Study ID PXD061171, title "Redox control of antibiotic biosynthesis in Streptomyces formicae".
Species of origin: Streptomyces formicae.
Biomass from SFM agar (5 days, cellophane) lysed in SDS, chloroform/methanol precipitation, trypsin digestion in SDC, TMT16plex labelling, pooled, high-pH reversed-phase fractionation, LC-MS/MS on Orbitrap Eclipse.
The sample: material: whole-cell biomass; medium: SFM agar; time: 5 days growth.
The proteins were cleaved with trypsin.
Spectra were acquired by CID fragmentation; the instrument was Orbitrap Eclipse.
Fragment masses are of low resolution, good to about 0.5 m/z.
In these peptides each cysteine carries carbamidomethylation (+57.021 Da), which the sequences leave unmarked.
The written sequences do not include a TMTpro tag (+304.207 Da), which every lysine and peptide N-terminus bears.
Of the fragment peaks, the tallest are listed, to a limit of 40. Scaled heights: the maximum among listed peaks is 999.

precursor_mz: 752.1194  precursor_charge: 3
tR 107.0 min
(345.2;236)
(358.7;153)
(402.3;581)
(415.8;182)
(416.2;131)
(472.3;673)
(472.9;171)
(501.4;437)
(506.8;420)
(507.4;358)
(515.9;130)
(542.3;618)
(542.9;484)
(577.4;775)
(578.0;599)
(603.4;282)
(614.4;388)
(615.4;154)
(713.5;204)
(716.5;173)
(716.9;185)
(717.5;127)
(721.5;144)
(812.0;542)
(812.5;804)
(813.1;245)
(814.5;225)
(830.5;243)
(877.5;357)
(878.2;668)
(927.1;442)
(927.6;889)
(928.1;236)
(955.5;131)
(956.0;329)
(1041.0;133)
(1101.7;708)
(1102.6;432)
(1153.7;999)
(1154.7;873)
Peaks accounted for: {"y3 +GLR": 345.2, "y4 +G": 402.3, "y5 +V": 501.4, "y6 +L": 614.4, "y7 +V": 713.5, "y8 +T": 814.5, "y9 +L": 927.6, "y11 +PE": 1153.7, "y11^2+": 577.4, "b3 +ANL": 603.4, "b4 +L": 716.5, "b4^2+": 358.7, "b5 +N": 830.5, "b5^2+": 415.8, "b7^2+ +LS": 515.9, "b8 +A": 1101.7, "b14^2+": 877.5, "b15^2+ +V": 927.1, "b16^2+ +G": 956.0, "b18^2+ +GL": 1041.0, "b13-H2O^2+": 812.0, "b2-H2O or b6^2+": 472.3, "y6 iso1": 615.4, "b8 iso1": 1102.6, "y11 iso1": 1154.7}
Sequence: ANLLNLSAPELTVLVGGLR, confident
Mods: only the fixed ones
Molecular formula: C95[13C]7H177N25[15N]2O29
Calculated monoisotopic mass: 2253.3381 Da
Error: -0.8 ppm
Bond coverage: 13 of 18
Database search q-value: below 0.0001
Residues whose order the peaks leave open: A1-L3, L6-S7, P9-E10, G17-L18